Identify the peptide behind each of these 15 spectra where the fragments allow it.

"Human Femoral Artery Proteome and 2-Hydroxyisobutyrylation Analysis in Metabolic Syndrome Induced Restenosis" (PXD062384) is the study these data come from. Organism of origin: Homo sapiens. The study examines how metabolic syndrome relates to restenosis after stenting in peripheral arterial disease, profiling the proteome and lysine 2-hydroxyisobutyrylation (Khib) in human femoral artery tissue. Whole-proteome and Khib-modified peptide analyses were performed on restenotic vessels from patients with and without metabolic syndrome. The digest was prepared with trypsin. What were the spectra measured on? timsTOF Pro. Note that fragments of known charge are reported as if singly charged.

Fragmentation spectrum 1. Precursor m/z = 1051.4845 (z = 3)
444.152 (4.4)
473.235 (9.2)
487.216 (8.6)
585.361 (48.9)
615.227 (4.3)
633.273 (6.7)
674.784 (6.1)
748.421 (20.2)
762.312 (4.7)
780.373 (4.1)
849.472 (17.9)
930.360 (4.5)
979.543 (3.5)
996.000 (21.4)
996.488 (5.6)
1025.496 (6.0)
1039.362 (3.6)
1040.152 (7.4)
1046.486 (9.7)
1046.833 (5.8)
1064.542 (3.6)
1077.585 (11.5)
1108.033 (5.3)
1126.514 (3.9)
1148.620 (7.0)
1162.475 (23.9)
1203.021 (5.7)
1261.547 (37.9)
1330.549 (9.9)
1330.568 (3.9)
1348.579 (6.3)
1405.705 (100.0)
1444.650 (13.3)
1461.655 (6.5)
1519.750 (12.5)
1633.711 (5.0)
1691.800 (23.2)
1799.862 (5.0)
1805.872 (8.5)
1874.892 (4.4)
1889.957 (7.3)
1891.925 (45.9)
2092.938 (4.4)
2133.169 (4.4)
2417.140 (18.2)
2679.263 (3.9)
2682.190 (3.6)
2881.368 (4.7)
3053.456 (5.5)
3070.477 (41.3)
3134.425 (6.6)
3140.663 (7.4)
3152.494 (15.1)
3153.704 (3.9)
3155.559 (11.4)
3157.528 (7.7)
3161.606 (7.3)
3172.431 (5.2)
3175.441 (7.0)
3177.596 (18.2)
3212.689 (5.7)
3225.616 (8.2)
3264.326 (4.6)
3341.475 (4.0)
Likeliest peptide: ASGSGLC[Carbamidomethyl]EGDEVVSIN[Deamidated]GNPC[Carbamidomethyl]ADLTYPEVIK, 85% / anything else, 15%
Chemical formula: C132H210N34O51S2 | Explained intensity: 57% | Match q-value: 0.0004 | Protein's organism: Homo sapiens | Neutral mass: 3151.432 Da | Order not shown by the fragments: A1-L6, G9-V12, N16-G17, P19-C20, D22-L23, P26-K30
Peak identities: b6 at 473.235; y5 at 585.361; b7 at 633.273; y6 at 748.421; b8 at 762.312; y14-NH3^2 at 780.373; y7 at 849.472; y18^2 at 996.000; y9 at 1077.585; y10 at 1148.620; b12 at 1162.475; b13 at 1261.547; b14-H2O at 1330.549; b14 at 1348.579; y12 at 1405.705; b15 at 1461.655; y13 at 1519.750; b17 at 1633.711; y15 at 1691.800; y17-NH3 at 1874.892; y17 at 1891.925

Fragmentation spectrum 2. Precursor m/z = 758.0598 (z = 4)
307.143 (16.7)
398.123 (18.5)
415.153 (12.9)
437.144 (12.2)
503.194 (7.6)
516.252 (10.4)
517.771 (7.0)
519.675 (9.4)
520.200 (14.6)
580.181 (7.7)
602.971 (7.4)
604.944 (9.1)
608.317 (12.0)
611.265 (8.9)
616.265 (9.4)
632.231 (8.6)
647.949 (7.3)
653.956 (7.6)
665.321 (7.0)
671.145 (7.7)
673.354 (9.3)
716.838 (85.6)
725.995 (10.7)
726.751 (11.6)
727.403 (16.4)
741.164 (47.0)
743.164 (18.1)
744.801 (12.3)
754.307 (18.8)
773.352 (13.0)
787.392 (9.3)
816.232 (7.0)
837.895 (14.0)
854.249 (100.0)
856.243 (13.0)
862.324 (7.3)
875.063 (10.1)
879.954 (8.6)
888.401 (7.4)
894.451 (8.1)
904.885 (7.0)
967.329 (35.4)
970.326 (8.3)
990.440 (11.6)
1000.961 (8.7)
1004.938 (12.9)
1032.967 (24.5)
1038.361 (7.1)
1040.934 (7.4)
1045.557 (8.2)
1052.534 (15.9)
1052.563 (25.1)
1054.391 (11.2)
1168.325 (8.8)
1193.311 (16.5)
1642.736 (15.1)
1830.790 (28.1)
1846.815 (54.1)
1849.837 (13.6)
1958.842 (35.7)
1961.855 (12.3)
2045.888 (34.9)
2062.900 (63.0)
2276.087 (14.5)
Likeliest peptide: C[Carbamidomethyl]EDC[Cysteinyl]GGLLSEGDNQGC[Carbamidomethyl]YPLDGHILC[Carbamidomethyl]K, 35% / anything else, 65%
Neutral mass: 3028.210 Da
Peak identities: y2 at 307.143; y9-H2O^2 at 517.771; y10^2 at 608.317; y12^2 at 716.838; y19^3 at 725.995; y6 at 727.403; b6 at 741.164; y14^2 at 837.895; b7 at 854.249; b8 at 967.329; y9 at 1052.563; y16 at 1846.815; y17-NH3 at 1958.842; y18-NH3 at 2045.888; y18 at 2062.900

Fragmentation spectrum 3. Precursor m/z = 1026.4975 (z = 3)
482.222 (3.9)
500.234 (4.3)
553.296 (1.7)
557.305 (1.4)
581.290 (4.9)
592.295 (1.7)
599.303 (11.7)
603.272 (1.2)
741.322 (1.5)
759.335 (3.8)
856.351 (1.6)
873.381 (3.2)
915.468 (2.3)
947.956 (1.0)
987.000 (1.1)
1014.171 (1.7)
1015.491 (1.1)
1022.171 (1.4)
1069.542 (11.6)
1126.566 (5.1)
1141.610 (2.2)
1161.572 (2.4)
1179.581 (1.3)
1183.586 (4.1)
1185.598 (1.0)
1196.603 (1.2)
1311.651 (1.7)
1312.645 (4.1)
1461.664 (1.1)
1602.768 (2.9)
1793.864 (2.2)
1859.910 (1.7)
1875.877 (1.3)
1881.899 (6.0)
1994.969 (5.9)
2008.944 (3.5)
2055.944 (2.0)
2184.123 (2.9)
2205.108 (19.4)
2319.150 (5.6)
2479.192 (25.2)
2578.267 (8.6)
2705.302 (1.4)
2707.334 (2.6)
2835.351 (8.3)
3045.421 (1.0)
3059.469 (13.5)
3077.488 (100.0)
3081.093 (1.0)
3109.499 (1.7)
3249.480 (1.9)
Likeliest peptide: no confident match
Neutral mass: 3076.471 Da

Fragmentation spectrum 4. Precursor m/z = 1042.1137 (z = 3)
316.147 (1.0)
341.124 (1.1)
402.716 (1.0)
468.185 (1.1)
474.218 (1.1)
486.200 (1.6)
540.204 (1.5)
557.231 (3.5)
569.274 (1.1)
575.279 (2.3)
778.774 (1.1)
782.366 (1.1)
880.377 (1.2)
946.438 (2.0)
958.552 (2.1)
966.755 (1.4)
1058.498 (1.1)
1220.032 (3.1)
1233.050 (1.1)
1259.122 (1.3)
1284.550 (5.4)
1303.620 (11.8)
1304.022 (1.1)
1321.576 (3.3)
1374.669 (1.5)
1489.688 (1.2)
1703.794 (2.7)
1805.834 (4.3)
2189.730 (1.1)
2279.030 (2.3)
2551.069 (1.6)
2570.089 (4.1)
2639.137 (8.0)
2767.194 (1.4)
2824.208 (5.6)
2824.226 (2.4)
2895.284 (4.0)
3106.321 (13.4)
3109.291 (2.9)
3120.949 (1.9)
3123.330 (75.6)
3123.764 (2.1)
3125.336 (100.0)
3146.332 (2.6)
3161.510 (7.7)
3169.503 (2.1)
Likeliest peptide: NDAGQAEC[Carbamidomethyl]SC[Carbamidomethyl]QVTVDDAPASEN[Deamidated]TKAPEMK, 80% / anything else, 20%
Neutral mass: 3123.319 Da
Peak identities: y7^2 at 402.716; b5-H2O at 468.185; b5 at 486.200; b6-NH3 at 540.204; b6 at 557.231; y5 at 575.279; y22^2 at 1220.032; y23^2 at 1284.550; y12 at 1303.620; y13 at 1374.669; y14 at 1489.688; y16 at 1703.794; y21 at 2279.030; y23-NH3 at 2551.069; y24 at 2639.137; y25 at 2767.194; y26 at 2824.208; y27 at 2895.284

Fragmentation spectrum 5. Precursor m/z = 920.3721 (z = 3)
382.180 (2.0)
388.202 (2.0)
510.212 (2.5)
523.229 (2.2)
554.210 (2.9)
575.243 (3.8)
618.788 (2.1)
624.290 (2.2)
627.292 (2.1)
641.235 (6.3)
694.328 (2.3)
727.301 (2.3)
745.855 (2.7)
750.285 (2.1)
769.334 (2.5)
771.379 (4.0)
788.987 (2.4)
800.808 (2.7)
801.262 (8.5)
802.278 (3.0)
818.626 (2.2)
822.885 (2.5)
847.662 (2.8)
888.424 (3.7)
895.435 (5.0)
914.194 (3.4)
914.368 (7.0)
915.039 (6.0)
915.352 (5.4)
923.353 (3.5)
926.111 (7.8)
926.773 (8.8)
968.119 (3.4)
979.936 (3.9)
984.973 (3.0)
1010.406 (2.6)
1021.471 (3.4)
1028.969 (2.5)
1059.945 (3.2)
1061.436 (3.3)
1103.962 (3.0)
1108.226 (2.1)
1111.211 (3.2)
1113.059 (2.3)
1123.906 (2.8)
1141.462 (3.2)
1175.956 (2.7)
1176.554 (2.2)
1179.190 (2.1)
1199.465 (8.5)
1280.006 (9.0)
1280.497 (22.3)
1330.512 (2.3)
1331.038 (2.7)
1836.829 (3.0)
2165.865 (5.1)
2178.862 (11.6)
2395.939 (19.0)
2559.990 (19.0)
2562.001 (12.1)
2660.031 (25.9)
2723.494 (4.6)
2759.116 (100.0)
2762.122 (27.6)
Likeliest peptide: VTYNN[Deamidated]FSWHASTEC[Carbamidomethyl]FLC[Carbamidomethyl]SC[Carbamidomethyl]C[Carbamidomethyl]SK, 65% / VTYN[Deamidated]NFSWHASTEC[Carbamidomethyl]FLC[Carbamidomethyl]SC[Carbamidomethyl]C[Carbamidomethyl]SK, 20% / anything else, 15%
Localization is not certain.
Protein's organism: Homo sapiens | Neutral mass: 2758.094 Da
Peak identities (first sequence): y4 at 554.210; b5-H2O at 575.243; y5 at 641.235; y6 at 801.262; y7 at 914.368; b16^2 at 979.936; y16^2 at 1010.406; b17^2 at 1059.945; y8 at 1061.436; y18^2 at 1141.462; y20^2 at 1280.006; y21^2 at 1330.512; y19 at 2395.939; y21 at 2660.031; prec at 2759.116

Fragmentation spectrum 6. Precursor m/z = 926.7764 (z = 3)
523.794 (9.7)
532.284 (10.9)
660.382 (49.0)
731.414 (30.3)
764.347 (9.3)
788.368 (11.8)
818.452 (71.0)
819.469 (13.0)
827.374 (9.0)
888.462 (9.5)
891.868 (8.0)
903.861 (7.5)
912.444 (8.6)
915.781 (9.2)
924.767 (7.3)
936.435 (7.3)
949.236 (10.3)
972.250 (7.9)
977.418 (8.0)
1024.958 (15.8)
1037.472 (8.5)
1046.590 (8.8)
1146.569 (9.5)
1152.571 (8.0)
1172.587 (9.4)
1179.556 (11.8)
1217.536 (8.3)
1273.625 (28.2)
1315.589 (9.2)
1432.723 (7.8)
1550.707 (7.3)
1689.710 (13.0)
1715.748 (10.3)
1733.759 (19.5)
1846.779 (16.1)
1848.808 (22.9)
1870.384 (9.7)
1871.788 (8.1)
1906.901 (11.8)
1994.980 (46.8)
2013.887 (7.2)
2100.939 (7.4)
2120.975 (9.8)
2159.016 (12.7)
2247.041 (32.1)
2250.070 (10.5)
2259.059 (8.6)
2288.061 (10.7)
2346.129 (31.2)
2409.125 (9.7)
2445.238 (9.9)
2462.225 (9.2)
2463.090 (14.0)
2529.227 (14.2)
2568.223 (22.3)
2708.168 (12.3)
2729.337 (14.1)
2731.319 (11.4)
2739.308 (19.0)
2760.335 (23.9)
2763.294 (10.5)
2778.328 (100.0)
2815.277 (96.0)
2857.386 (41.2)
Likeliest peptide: TMSIVSYNHLGNN[Deamidated]DGENLSAPLQFR, 45% / TMSIVSYNHLGN[Deamidated]NDGENLSAPLQFR, 35% / TMSIVSYNHLGNNDGEN[Deamidated]LSAPLQFR, 5% / anything else, 15%
Localization is not certain.
Protein's organism: Homo sapiens | Neutral mass: 2777.307 Da
Peak identities (first sequence): b5 at 532.284; y5 at 660.382; y6 at 731.414; y14^2 at 788.368; y7 at 818.452; b10 at 1146.569; y23^2 at 1273.625; b16-H2O at 1715.748; b16 at 1733.759; b20-H2O at 2100.939; y20 at 2247.041; y21 at 2346.129; y23-NH3 at 2529.227; prec at 2778.328

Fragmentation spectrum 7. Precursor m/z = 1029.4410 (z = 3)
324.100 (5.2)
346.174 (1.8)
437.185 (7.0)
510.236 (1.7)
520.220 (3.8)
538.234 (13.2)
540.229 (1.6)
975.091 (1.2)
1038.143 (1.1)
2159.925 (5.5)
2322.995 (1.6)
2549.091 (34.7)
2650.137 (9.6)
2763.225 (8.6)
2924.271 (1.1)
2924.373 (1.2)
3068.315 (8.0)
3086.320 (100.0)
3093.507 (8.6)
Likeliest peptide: YC[Carbamidomethyl]LTPEYPELGEPAHN[Deamidated]HHAHN[Deamidated]YYNSA, 20% / YC[Carbamidomethyl]LTPEYPELGEPAHNHHAHN[Deamidated]YYN[Deamidated]SA, 20% / YC[Carbamidomethyl]LTPEYPELGEPAHN[Deamidated]HHAHNYYN[Deamidated]SA, 15% / anything else, 45%
Localization is not certain.
Neutral mass: 3085.301 Da
Peak identities (first sequence): b2 at 324.100; b3 at 437.185; b4-H2O at 520.220; b4 at 538.234; y25^3 at 975.091; y19 at 2159.925; y20 at 2322.995; y22 at 2549.091; y23 at 2650.137; y24 at 2763.225; prec at 3086.320

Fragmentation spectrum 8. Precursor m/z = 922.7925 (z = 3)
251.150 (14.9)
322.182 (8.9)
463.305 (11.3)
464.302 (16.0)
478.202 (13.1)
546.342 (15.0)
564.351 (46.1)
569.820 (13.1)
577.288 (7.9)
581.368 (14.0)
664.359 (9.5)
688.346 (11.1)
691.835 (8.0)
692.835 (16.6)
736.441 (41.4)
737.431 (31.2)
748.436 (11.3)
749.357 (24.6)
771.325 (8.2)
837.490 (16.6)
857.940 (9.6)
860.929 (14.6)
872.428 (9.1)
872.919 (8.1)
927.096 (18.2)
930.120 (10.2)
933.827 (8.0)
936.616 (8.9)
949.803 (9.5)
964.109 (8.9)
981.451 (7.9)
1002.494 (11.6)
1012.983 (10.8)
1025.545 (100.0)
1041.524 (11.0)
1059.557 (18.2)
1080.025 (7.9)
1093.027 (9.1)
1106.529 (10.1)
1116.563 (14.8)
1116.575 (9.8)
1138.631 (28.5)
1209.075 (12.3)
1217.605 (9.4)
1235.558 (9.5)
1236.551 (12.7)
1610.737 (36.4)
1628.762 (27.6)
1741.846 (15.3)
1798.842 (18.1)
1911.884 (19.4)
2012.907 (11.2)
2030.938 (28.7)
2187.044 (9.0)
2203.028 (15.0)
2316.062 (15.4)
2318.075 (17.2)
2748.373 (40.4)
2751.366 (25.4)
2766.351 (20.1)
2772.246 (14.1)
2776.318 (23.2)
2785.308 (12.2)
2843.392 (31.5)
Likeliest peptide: SQLIIHLRTHTGERPFEC[Carbamidomethyl]PEC[Carbamidomethyl]GK isolated at M+1, 30% / anything else, 70%
Neutral mass: 2765.356 Da (M+1 peak)
Peak identities: b18-NH3^2 at 1080.025

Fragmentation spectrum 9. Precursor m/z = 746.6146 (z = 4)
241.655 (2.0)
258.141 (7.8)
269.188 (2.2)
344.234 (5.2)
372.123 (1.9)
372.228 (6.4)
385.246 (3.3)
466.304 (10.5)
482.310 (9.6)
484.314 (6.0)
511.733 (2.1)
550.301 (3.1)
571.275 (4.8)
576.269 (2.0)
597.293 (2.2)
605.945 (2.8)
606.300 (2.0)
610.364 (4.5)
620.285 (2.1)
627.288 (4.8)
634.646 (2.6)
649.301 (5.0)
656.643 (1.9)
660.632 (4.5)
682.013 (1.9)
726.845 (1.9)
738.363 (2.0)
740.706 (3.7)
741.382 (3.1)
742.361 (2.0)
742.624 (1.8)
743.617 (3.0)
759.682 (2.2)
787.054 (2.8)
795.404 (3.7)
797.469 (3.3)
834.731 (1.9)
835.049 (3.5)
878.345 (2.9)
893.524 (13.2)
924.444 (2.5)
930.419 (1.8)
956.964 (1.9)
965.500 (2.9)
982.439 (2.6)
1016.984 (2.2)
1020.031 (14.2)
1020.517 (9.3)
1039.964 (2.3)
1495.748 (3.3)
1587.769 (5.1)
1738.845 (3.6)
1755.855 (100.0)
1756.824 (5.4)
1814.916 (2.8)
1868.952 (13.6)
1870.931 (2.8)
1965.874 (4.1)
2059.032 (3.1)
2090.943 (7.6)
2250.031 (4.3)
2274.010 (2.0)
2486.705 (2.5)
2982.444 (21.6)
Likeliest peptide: FGGEHVPNSPFQVTALAGDQPSVQPPLR with a calcium ion in place of two protons (+37.947 Da) (unlocalised), 40% / anything else, 60%
Neutral mass: 2982.429 Da
Peak identities: y4^2 at 241.655; y4 at 482.310; b10^2 at 511.733; b11-H2O^2 at 576.269; y5 at 610.364; b6 at 627.288; b12^2 at 649.301; prec-NH3^4 at 742.361; y8 at 893.524; y15 at 1587.769; y17 at 1814.916; y19 at 2059.032; b20 at 2090.943

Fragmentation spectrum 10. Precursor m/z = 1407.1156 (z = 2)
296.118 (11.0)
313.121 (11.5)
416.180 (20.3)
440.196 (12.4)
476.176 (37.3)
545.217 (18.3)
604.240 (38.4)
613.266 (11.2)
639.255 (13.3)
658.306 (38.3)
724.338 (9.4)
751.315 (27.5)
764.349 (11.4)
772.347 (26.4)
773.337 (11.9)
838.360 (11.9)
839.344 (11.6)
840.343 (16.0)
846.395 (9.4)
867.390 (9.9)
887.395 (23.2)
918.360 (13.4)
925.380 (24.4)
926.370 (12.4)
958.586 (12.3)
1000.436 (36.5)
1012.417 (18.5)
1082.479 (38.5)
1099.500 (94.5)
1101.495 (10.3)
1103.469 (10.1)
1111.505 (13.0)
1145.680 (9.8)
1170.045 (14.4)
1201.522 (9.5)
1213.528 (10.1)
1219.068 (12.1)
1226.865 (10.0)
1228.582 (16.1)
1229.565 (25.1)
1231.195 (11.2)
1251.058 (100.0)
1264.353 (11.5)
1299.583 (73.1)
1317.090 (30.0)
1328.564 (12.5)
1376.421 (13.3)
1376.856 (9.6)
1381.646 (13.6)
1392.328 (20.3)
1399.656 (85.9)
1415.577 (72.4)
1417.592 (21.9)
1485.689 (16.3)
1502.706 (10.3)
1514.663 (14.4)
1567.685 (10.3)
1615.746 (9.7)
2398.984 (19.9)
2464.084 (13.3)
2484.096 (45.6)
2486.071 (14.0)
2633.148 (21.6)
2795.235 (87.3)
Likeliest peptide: NSVDELNNNVEAVSQTSSSSFQYMY, 99%
Chemical formula: C118H177N31O47S | Explained intensity: 46% | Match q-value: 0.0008 | Protein's organism: Homo sapiens | Neutral mass: 2812.217 Da | Order not shown by the fragments: N1-D4, E11-A12, Q15-S17, M24-Y25
Peak identities: y2 at 313.121; b4 at 416.180; y3 at 476.176; b5 at 545.217; y4 at 604.240; b6 at 658.306; y5 at 751.315; b7 at 772.347; y6 at 838.360; y7 at 925.380; b9 at 1000.436; y8 at 1012.417; b10-NH3 at 1082.479; b10 at 1099.500; b12 at 1299.583; y11 at 1328.564; b13-NH3 at 1381.646; y12 at 1415.577; b14 at 1485.689; y13 at 1514.663; y14-H2O at 1567.685; b23-NH3 at 2484.096

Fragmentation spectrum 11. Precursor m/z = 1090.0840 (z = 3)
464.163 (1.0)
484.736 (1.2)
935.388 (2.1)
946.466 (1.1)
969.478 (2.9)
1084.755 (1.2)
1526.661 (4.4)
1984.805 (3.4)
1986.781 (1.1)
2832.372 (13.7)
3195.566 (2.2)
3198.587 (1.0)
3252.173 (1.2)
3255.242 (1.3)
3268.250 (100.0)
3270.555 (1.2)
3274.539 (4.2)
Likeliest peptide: C[Cysteinyl]QLC[Carbamidomethyl]EC[Carbamidomethyl]SGNIDPMDPDAC[Carbamidomethyl]DPHTGQC[Carbamidomethyl]LR, 40% / anything else, 60%
Neutral mass: 3267.230 Da
Peak identities: b3 at 464.163; y8^2 at 484.736; y16^2 at 935.388; y13 at 1526.661; y17 at 1984.805; prec at 3268.250

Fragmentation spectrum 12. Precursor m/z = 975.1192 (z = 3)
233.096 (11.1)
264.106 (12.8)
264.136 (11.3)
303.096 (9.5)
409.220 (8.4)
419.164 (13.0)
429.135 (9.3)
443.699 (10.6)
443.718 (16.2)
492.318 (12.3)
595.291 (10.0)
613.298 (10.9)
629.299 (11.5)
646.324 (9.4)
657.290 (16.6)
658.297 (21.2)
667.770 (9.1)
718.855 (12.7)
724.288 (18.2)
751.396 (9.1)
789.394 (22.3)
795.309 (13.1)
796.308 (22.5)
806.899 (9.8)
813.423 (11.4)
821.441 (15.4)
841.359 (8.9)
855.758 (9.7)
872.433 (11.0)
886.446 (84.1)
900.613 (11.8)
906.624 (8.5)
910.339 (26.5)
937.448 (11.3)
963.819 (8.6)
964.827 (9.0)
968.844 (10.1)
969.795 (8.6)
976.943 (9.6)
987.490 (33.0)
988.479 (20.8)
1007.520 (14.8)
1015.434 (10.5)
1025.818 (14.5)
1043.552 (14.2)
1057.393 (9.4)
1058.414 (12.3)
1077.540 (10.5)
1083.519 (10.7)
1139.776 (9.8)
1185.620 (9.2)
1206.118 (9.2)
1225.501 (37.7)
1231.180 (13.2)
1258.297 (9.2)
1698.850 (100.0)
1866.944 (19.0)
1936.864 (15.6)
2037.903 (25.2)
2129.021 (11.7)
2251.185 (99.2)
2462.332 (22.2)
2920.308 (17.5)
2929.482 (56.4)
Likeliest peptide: NMTS[Phospho]PIADFPAPPPYSAVTPPPDAFSR, 75% / NMT[Phospho]SPIADFPAPPPYSAVTPPPDAFSR, 10%
Localization is not certain.
Protein's organism: Homo sapiens | Neutral mass: 2922.336 Da
Peak identities (first sequence): int MT at 233.096; y3 at 409.220; y8^2 at 443.718; y5 at 595.291; int PPPYSA at 613.298; y7 at 789.394; b7 at 795.309; y8 at 886.446; b8 at 910.339; y9 at 987.490; y19^2 at 1007.520; b9 at 1057.393; b11 at 1225.501; y16 at 1698.850; y18 at 1866.944; b18 at 1936.864; b19 at 2037.903; y20 at 2129.021

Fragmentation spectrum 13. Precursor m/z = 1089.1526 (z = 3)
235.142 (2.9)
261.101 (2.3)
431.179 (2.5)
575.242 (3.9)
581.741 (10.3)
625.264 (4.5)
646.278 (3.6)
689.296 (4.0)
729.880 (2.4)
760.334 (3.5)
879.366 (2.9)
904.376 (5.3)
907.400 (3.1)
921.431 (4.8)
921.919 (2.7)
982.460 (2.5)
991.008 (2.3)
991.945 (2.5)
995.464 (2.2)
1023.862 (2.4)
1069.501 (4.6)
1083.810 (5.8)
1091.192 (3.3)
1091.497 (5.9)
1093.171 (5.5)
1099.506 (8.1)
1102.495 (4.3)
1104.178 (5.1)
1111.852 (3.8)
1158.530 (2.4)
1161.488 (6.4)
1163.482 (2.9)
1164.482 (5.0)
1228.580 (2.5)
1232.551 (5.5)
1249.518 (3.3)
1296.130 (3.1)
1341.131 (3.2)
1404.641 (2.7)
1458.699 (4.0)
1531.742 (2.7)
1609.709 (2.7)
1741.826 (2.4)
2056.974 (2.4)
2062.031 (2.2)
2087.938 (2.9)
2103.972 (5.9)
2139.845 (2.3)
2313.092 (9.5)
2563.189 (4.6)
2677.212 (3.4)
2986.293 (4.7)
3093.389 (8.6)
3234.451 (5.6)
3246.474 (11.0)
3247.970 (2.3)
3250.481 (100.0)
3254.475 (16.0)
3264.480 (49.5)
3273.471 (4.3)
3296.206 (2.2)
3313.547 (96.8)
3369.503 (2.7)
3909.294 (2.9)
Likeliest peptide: VYPGEQYTYMLLATEEQSPGEGDGNC[Carbamidomethyl]VTR[Deamidated], 35% / VYPGEQYTYMLLATEEQSPGEGDGN[Deamidated]C[Carbamidomethyl]VTR, 20% / anything else, 45%
Localization is not certain.
Neutral mass: 3264.436 Da
Peak identities (first sequence): a2 at 235.142; y8-H2O^2 at 431.179; y11^2 at 581.741; y12^2 at 625.264; y13^2 at 689.296; y8 at 879.366; y17^2 at 904.376; b10 at 1232.551; y12 at 1249.518; b12 at 1458.699; b15-H2O at 1741.826; b18 at 2103.972; y27-NH3 at 2986.293

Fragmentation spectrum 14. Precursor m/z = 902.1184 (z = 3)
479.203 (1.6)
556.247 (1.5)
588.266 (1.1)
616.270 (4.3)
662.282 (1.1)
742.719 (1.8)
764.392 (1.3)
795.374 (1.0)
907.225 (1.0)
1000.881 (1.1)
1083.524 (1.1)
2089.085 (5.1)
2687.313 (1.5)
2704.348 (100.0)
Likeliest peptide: SDYIHPVC[Carbamidomethyl]LPDRETAASLLQAGYK, 60% / anything else, 40%
Neutral mass: 2703.333 Da
Peak identities: b5 at 616.270; y19 at 2089.085; prec at 2704.348

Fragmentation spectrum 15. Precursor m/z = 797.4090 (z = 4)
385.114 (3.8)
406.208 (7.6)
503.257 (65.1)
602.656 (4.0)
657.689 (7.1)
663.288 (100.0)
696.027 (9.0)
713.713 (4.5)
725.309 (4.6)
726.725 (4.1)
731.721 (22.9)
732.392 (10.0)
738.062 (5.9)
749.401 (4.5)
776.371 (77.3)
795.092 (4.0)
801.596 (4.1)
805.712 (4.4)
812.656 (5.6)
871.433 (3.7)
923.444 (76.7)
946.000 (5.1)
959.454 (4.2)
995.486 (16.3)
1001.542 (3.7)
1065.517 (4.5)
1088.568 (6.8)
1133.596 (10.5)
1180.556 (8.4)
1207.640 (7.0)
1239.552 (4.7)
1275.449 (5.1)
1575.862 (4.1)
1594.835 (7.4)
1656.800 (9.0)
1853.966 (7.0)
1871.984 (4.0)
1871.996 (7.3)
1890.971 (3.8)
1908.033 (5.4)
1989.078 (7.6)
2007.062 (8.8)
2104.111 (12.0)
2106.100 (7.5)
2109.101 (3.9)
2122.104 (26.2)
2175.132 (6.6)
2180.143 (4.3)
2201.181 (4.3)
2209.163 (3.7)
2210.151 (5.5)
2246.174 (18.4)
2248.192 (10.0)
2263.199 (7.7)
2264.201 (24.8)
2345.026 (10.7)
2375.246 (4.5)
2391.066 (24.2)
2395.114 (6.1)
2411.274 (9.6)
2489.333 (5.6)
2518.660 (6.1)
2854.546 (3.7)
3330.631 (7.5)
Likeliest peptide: unidentified
Neutral mass: 3185.607 Da